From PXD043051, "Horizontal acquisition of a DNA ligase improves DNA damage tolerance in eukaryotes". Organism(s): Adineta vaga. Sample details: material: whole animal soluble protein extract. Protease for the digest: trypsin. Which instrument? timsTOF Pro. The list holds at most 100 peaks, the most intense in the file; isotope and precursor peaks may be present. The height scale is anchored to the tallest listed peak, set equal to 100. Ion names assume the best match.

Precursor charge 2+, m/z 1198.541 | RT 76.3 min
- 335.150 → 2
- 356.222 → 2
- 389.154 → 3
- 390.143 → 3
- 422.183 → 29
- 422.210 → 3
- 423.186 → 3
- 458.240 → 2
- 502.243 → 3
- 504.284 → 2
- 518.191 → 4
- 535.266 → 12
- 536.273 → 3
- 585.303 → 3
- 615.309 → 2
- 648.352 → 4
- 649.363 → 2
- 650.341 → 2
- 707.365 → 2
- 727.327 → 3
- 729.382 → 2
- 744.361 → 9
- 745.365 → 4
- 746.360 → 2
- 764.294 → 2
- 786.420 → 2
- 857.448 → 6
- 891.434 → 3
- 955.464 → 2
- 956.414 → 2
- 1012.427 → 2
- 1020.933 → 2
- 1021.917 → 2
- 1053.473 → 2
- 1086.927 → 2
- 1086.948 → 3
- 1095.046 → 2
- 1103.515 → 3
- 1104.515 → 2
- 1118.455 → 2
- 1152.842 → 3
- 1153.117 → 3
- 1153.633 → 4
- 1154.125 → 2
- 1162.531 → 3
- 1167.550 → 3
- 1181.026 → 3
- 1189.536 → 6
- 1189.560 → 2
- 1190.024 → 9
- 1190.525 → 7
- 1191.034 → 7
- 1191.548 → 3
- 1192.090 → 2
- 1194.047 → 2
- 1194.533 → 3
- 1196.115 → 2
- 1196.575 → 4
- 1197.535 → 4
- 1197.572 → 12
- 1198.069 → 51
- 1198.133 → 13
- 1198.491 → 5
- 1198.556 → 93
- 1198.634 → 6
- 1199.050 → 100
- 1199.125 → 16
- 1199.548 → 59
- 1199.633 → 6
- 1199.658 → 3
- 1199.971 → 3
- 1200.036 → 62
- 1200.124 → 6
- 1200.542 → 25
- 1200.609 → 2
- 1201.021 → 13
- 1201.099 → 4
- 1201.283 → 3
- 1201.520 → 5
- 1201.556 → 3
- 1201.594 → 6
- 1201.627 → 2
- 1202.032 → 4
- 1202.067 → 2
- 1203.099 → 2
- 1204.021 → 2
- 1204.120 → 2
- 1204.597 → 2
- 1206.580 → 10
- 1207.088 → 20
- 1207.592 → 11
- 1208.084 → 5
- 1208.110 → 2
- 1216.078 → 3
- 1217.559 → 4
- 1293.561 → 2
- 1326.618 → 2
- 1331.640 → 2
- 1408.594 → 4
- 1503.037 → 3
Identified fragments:
  335.15 y2
  422.18 y3
  535.27 y4
  648.35 y5
  891.43 y7
  1293.56 y10
  1408.59 y11
  1020.93 y16++
  356.22 b3
  615.31 b5
  744.36 b6
  857.45 b7
  1103.52 b9
  1217.56 b10
  1012.43 y16-NH3++
  727.33 b6-NH3
  1189.56 a10
  1189.54 prec-H2O++
  518.19 int. EMQE
  423.19 y3 isotope
  536.27 y4 isotope
  745.37 b6 isotope
  1104.52 b9 isotope
Suggested sequence: LIEMQELMDNQC[+57.0215]NELISC[+57.0215]R, probability 99%
Backbone bonds with an ion: 12 of 18
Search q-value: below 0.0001
Measured neutral mass: 2395.067 Da